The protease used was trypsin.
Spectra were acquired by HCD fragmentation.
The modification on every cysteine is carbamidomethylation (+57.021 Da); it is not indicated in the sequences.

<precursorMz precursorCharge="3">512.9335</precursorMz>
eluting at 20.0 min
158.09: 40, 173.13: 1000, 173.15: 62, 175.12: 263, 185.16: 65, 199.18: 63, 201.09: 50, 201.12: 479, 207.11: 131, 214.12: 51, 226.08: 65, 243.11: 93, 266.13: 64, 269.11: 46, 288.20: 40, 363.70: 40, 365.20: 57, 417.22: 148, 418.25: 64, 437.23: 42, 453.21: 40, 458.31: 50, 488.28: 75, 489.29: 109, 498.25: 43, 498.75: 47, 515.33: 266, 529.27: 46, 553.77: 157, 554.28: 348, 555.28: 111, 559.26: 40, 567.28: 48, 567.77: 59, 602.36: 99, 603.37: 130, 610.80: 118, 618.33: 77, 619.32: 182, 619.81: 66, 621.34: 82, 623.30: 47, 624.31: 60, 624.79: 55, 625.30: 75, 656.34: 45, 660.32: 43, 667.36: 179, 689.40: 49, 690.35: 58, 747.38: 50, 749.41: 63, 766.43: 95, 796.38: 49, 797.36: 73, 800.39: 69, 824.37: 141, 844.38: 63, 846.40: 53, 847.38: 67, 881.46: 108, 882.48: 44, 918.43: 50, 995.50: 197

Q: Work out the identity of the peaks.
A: y1 at 175.12 | y3 at 417.22 | y4 at 554.28 | y5 at 667.36 | y6 at 766.43 | y7 at 881.46 | y8 at 995.50 | y8²⁺ at 498.25 | b2 at 201.12 | b6 at 656.34 | y1-NH3 at 158.09 | y6-NH3 at 749.41 | y9-NH3²⁺ at 553.77 | y10-NH3²⁺ at 610.80 | y11-NH3²⁺ at 660.32 | a2 at 173.13 | int VN at 214.12 | int NQ at 243.11 | int HQ at 266.13

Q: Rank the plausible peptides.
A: SLVNQNDVIHQNR
Confidence: 0.99
Other contenders: -